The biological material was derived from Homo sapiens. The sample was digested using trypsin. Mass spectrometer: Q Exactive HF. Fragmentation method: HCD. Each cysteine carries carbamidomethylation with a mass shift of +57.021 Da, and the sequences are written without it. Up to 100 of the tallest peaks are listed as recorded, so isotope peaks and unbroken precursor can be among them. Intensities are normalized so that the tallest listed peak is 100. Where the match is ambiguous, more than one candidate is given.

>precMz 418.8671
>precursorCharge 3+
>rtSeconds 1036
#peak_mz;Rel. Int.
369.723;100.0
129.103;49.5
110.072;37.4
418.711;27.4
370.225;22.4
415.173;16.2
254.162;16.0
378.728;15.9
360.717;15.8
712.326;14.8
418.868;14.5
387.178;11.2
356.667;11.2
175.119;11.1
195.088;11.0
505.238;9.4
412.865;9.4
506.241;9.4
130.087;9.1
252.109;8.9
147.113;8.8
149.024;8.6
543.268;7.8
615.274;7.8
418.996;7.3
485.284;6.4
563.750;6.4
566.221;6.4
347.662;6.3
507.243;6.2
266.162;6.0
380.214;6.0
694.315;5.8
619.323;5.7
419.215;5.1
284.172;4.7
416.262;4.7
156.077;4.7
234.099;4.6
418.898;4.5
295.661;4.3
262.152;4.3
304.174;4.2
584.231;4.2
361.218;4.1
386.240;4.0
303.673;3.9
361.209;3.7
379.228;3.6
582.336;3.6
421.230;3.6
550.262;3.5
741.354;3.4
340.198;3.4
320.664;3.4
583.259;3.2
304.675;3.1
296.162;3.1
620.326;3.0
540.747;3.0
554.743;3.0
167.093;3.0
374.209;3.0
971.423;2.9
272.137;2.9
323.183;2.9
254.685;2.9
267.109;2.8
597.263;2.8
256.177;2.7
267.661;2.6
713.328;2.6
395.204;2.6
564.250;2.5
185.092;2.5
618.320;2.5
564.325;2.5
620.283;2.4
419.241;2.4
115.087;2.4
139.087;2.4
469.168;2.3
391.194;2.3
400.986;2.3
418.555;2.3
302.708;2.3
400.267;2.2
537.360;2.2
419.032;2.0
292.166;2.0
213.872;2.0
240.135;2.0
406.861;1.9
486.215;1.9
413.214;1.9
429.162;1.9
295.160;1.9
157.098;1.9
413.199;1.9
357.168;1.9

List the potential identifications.
#1 HGGYKPSDEHK | very strong

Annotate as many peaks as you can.
* 147.11 = y(1)
* 284.17 = y(2)
* 413.21 = y(3)
* 615.27 = y(5)
* 712.33 = y(6)
* 356.67 = y(6) 2+
* 195.09 = b(2)
* 252.11 = b(3)
* 415.17 = b(4)
* 543.27 = b(5)
* 272.14 = b(5) 2+
* 320.66 = b(6) 2+
* 971.42 = b(9)
* 486.22 = b(9) 2+
* 554.74 = b(10) 2+
* 129.10 = y(1)-H2O
* 130.09 = y(1)-NH3
* 266.16 = y(2)-H2O
* 395.20 = y(3)-H2O
* 597.26 = y(5)-H2O
* 694.32 = y(6)-H2O
* 347.66 = y(6)-H2O 2+
* 550.26 = y(10)-H2O 2+
* 234.10 = b(3)-H2O
* 167.09 = a(2)
* 387.18 = a(4)
* 412.87 = precursor-H2O 3+
* 418.87 = precursor 3+
* 429.16 = internal PSDE
* 469.17 = internal SDEH
* 566.22 = internal PSDEH
* 110.07 = H immonium
* 357.17 = y(6) 2+ isotope
* 413.20 = precursor-H2O 3+ isotope
* 713.33 = y(6) isotope